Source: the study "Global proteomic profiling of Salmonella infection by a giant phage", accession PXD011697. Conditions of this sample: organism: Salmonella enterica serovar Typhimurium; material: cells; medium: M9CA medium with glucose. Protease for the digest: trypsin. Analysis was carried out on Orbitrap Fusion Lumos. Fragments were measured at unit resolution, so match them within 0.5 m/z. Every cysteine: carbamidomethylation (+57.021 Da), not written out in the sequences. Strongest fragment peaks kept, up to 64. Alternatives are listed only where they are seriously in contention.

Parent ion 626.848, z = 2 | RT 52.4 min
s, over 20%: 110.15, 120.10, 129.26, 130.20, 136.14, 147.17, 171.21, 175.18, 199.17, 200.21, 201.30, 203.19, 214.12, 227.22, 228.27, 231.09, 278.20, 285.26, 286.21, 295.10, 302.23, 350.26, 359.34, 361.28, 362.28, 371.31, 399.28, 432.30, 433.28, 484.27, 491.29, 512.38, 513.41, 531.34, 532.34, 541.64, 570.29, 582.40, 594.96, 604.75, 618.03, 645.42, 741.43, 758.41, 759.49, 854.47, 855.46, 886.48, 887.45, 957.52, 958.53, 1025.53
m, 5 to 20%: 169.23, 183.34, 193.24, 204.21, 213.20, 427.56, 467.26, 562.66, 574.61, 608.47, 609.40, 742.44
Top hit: LGDLLIHEGSAK (0.99)
Mods: none | Intensity explained: 35% | Backbone bonds with an ion: 8 of 11 | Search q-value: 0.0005 | Neutral mass: 1251.681 Da
Fragment annotation:
| m/z | ion |
|---|---|
| 286.21 | b3 |
| 200.21 | y2-H2O |
| 741.43 | y7 |
| 854.47 | y8 |
| 399.28 | b4 |
| 371.31 | y7^2 or a4 |
| 147.17 | y1 |
| 618.03 | parent-H2O^2 |
| 484.27 | y9^2 or a5 |
| 512.38 | b5 |
| 362.28 | y4 |
| 855.46 | y8 13C |
| 491.29 | y5 |
| 570.29 | y11^2 |
| 110.15 | imm(H) |
| 171.21 | b2 |
| 742.44 | y7 13C |